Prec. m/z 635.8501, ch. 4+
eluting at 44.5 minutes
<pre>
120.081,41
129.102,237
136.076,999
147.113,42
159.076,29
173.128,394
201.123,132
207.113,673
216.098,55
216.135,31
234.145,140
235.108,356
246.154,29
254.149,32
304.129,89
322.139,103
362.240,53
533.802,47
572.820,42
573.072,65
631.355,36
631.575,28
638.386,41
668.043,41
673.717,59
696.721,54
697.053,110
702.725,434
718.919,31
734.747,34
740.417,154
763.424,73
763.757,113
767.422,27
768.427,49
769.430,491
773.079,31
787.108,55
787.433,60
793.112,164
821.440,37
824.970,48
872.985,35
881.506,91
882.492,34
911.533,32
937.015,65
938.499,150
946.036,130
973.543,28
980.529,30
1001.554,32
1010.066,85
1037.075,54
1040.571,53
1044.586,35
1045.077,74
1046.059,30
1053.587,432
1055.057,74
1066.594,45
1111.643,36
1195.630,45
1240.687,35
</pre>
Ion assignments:
* 147.113 = y1 +K
* 234.145 = y2 +S
* 362.240 = y3 +K
* 638.386 = y5 +YL
* 767.422 = y6 +E
* 938.499 = y8 +GN
* 1066.594 = y9 +K
* 533.802 = y9++
* 1195.630 = y10 +E
* 768.427 = y13++ +RAI
* 824.970 = y14++ +L
* 881.506 = y15++ +I
* 946.036 = y16++ +E
* 1010.066 = y17++ +Q
* 673.717 = y17+++
* 1053.587 = y18++ +S
* 702.725 = y18+++
* 740.417 = y19+++ +I
* 769.430 = y20+++ +S
* 793.112 = y21+++ +A
* 235.108 = b2 +YA
* 322.139 = b3 +S
* 129.102 = y1-H2O
* 216.135 = y2-H2O
* 1001.554 = y17-NH3++
* 1044.586 = y18-H2O++
* 1045.077 = y18-NH3++
* 304.129 = b3-H2O
* 207.113 = a2
* 159.076 = int(AS)
* 173.128 = int(SI-CO)
* 201.123 = int(SI)
* 216.098 = int(SQ)
* 136.076 = Imm-Y
Top candidate: YASISQEILRAIEKGNEYLKSK
Assignment confidence: 0.99
Alternative assignments: none close
Modified residues: none; Elemental formula: C113H186N30O36; Calculated mass: 2539.3646 Da; Source protein: Cycloartenol synthase-like protein (Amuc_0525, B2UNZ3); Residues: 36-57; Taxon: Akkermansia muciniphila; Stretches of unproven order: R10-I12, G15-N16, Y18-L19

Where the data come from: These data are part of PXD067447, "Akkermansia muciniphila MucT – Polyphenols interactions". Species sampled: Akkermansia muciniphila ATCC BAA-835. The sample: strain: MucT (ATCC BAA-835); material: cells; medium: basal medium; treatment: vehicle control; time: 21 h. The digestion used trypsin. The instrument was Orbitrap Exploris 480, and the fragmentation method was HCD.